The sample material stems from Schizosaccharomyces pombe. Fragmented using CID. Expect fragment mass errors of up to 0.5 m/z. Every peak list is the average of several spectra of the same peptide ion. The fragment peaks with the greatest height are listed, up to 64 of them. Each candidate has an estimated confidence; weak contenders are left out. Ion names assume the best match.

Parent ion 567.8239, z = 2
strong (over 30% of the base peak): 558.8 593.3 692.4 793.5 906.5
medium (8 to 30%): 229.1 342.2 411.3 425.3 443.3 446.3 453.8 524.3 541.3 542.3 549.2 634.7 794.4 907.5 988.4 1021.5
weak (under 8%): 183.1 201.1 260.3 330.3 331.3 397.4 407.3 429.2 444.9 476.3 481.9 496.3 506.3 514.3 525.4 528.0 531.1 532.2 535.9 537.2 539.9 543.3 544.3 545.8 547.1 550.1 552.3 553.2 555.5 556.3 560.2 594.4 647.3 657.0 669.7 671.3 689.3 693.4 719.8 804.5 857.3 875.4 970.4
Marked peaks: y7 at 793.5 | y8 at 906.5 | y5 at 593.3 | y6 at 692.4 | precursor-H2O^2 at 558.8 | b5-H2O at 524.3 | b2 at 229.1 | y4 at 446.3 | y8^2 at 453.8 | y9 at 1021.5 | b4-H2O at 425.3 | b4 at 443.3 | b9 at 988.4 | y8 iso1 at 907.5 | y7 iso1 at 794.4 | b3 at 342.2 | y5 iso1 at 594.4 | y4-NH3 at 429.2 | y6 iso1 at 693.4 | b6 at 689.3 | y3 at 331.3 | a5 at 514.3 | b6-H2O at 671.3 | b8 at 875.4 | a2 at 201.1 | b7 at 804.5 | b5-H2O iso1 at 525.4 | y2 at 260.3
Call: IDITVFDALK [99%]
PTMs: none; Molecular formula: C53H87N11O16; Cleavages seen: 9 of 9; Protein match: Threonine--tRNA ligase, cytoplasmic (ths1, P87144); Location: 513-522; Species: Schizosaccharomyces pombe